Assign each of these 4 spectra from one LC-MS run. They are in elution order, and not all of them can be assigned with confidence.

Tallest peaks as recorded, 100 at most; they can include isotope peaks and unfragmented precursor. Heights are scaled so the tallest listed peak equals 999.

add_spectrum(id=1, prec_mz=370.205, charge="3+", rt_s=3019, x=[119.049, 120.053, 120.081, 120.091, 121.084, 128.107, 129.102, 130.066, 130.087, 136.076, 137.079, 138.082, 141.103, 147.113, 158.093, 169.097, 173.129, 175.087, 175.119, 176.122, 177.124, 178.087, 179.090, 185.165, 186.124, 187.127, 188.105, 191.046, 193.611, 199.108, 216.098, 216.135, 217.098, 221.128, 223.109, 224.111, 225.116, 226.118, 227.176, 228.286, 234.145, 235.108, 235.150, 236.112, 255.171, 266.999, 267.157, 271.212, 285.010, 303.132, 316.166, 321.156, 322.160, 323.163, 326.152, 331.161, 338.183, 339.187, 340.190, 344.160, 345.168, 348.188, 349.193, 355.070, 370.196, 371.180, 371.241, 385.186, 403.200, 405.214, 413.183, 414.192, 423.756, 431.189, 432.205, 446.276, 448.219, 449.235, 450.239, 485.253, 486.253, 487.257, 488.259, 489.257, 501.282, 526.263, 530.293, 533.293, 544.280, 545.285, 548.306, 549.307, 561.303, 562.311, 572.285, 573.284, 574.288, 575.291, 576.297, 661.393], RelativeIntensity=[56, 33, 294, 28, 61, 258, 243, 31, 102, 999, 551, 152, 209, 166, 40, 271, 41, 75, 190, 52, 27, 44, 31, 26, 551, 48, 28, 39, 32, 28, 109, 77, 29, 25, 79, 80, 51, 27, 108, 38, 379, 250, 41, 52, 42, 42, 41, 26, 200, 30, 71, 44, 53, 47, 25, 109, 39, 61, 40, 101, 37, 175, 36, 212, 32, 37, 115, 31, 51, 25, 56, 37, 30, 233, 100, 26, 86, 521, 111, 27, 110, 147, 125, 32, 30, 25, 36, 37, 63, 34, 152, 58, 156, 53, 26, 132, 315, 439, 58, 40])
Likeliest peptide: DFK[Carbamidomethyl]IVTNSK
Est. probability: 70%
Competing matches: anything else 30%
Interpreted peaks: 120.081 Imm-F; 121.084 Imm-F isotope; 129.102 y1-H2O; 130.087 y1-NH3; 147.113 y1; 216.098 b3-NH3++; 216.135 y2-H2O; 234.145 y2; 235.108 a2; 235.150 y2 isotope; 236.112 a2 isotope; 303.132 int(TNS); 331.161 y3-NH3; 348.188 y3; 349.193 y3 isotope; 423.756 y7++; 431.189 b3-NH3; 432.205 y4-NH3; 446.276 int(FK[Carbamidomethyl]I); 448.219 b3; 449.235 y4; 450.239 y4 isotope; 530.293 y5-H2O; 544.280 b4-NH3; 545.285 b4-NH3 isotope; 548.306 y5; 549.307 y5 isotope; 561.303 b4; 562.311 b4 isotope; 661.393 y6

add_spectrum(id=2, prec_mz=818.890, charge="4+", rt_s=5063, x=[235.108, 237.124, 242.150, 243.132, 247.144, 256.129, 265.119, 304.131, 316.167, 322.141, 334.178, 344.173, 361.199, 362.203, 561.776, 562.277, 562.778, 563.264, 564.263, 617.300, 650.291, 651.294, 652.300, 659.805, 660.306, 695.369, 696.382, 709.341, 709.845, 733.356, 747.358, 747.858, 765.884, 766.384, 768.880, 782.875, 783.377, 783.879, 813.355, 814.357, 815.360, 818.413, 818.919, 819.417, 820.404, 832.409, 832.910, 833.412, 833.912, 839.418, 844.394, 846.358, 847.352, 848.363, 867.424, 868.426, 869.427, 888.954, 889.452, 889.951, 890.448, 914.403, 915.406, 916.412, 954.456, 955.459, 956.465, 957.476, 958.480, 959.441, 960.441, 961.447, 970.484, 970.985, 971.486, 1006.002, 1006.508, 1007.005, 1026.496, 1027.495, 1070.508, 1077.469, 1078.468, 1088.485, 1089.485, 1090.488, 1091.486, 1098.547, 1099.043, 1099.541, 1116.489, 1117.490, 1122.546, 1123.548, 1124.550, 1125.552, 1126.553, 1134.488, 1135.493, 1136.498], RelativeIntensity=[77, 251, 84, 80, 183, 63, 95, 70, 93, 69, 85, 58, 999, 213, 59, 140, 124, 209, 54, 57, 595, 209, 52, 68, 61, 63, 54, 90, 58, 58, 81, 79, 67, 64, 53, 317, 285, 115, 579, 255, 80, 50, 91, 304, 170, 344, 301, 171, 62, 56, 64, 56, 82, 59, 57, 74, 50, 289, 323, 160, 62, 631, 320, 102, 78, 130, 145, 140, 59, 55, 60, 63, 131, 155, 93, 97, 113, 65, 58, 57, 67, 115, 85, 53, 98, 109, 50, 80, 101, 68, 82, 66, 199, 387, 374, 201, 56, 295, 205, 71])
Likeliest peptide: VFSVDSK[Carbamidomethyl]YGQSTHAVIYAQGYTYSSDWR
Est. probability: 40%
Competing matches: VFSVDSKYGQSTH[Carbamidomethyl]AVIYAQGYTYSSDWR 30%; anything else 30%
Localization is not certain.
Interpreted peaks for the first candidate: 235.108 int(FS); 237.124 int(YT-CO); 247.144 b2; 265.119 int(YT); 304.131 int(GYT-H2O); 316.167 b3-H2O; 322.141 int(GYT); 334.178 b3; 344.173 y2-NH3; 361.199 y2; 362.203 y2 isotope; 563.264 y4; 564.263 y4 isotope; 617.300 b6-H2O; 650.291 y5; 651.294 y5 isotope; 652.300 y5 2nd isotope; 747.358 b13++; 747.858 b13++ isotope; 782.875 b14++; 783.377 b14++ isotope; 783.879 b14++ 2nd isotope; 813.355 y6; 814.357 y6 isotope; 815.360 y6 2nd isotope; 832.409 b15++; 832.910 b15++ isotope; 833.412 b15++ 2nd isotope; 833.912 b15++ 3rd isotope; 888.954 b16++; 889.452 b16++ isotope; 889.951 b16++ 2nd isotope; 890.448 b16++ 3rd isotope; 914.403 y7; 915.406 y7 isotope; 916.412 y7 2nd isotope; 970.484 b17++; 970.985 b17++ isotope; 971.486 b17++ 2nd isotope; 1006.002 b18++; 1006.508 b18++ isotope; 1007.005 b18++ 2nd isotope; 1077.469 y8; 1078.468 y8 isotope; 1098.547 b20++; 1099.043 b20++ isotope; 1099.541 b20++ 2nd isotope; 1134.488 y9; 1135.493 y9 isotope; 1136.498 y9 2nd isotope

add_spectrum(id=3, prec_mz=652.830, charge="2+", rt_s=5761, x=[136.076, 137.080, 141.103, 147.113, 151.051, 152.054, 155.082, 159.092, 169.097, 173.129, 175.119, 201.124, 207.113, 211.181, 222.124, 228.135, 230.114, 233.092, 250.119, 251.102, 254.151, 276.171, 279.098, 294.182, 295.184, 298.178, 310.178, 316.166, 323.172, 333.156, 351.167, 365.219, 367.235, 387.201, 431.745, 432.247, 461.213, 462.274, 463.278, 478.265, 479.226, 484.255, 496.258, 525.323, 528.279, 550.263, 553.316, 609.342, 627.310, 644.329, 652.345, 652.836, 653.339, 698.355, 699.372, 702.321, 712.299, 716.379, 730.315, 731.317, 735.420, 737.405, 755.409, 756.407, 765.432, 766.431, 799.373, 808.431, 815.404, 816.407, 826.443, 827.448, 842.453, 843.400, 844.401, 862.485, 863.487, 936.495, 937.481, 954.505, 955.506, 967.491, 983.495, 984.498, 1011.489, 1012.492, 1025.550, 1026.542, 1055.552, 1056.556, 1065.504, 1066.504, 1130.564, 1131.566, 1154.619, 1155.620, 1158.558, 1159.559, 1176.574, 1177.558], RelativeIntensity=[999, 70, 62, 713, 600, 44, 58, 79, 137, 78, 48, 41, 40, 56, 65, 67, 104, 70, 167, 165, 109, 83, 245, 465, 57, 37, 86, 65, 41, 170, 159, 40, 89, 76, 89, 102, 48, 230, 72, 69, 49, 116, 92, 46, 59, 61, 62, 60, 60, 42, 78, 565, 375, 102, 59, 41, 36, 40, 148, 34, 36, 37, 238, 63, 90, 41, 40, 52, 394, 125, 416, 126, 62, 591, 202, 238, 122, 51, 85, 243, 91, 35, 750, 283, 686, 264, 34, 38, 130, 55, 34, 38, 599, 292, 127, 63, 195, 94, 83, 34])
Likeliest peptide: YDYPGVLWYK isolated at M+1
Est. probability: 90%
Interpreted peaks: 136.076 Imm-Y; 137.080 Imm-Y isotope; 147.113 y1; 159.092 Imm-W; 251.102 a2; 254.151 int(PGV); 279.098 b2; 310.178 y2; 367.235 int(PGVL); 431.745 y7++; 432.247 y7++ isotope; 479.226 y3-NH3; 496.258 y3; 553.316 int(PGVLW); 609.342 y4; 716.379 int(PGVLWY); 765.432 y6; 766.431 y6 isotope; 862.485 y7; 863.487 y7 isotope; 1025.550 y8

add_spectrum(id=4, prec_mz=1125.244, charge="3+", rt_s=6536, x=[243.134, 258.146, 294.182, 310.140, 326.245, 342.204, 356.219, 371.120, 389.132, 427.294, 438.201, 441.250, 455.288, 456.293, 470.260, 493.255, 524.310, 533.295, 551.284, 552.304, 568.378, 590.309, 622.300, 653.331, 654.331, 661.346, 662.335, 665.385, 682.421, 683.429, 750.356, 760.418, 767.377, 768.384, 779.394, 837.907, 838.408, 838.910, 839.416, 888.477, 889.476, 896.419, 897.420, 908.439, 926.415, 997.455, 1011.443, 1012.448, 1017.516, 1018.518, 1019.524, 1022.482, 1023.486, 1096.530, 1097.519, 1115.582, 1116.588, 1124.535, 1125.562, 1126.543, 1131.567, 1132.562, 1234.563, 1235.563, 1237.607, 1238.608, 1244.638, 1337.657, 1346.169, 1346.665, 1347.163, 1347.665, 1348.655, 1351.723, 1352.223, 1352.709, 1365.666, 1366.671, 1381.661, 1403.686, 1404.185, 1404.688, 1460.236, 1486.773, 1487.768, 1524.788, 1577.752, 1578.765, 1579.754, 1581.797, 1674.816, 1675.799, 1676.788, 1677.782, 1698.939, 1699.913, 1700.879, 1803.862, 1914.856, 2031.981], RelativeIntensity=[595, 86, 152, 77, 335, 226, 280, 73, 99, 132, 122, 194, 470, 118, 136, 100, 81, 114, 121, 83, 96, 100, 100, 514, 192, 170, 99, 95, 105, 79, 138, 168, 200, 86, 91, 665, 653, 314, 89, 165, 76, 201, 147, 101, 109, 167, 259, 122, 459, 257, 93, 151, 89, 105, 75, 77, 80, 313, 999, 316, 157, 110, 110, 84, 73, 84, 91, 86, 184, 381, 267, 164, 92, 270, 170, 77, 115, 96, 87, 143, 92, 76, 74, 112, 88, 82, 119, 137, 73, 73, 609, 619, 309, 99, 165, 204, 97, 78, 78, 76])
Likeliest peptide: LVLELNPAVQGHAVQEPPDQILDENPDFFK isolated at M+1
Est. probability: 75%
Competing matches: LVLELNPAVQGHAVQ[Deamidated]EPPDQILDENPDFFK 15%; LVLELNPAVQ[Deamidated]GHAVQEPPDQILDENPDFFK 5%
Either deamidation, or the instrument picked a heavier isotope.
Interpreted peaks for the first candidate: 294.182 y2; 310.140 int(PPD); 326.245 b3; 342.204 int(VLE); 356.219 int(LEL); 427.294 a4; 438.201 int(PPDQ); 441.250 y3; 455.288 b4; 456.293 b4 isotope; 470.260 int(LELN); 551.284 int(PPDQI); 568.378 b5; 590.309 int(PAVQGH); 653.331 y5; 654.331 y5 isotope; 665.385 b6-NH3; 682.421 b6; 683.429 b6 isotope; 750.356 y6-NH3; 767.377 y6; 768.384 y6 isotope; 837.907 y14++; 838.408 y14++ isotope; 838.910 y14++ 2nd isotope; 839.416 y14++ 3rd isotope; 896.419 y7; 897.420 y7 isotope; 1011.443 y8; 1012.448 y8 isotope; 1116.588 b21-NH3++; 1237.607 y10; 1238.608 y10 isotope; 1337.657 y24-NH3++; 1346.169 y24++; 1346.665 y24++ isotope; 1347.163 y24++ 2nd isotope; 1347.665 y24++ 3rd isotope; 1351.723 b25-H2O++; 1352.223 b25-H2O++ isotope; 1365.666 y11; 1366.671 y11 isotope; 1577.752 y13; 1578.765 y13 isotope; 1674.816 y14; 1698.939 b16; 1803.862 y15; 1914.856 y16-NH3

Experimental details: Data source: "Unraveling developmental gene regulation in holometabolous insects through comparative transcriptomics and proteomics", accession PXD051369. Material from Bombyx mori was analysed. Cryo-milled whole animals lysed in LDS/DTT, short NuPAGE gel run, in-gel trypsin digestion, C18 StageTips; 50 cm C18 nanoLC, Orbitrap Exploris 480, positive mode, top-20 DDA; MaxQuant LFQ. The sample: material: whole animal; time: egg, freshly laid (white); stage: egg. Protease: trypsin. Mass spectrometer Orbitrap Exploris 480, fragmentation HCD.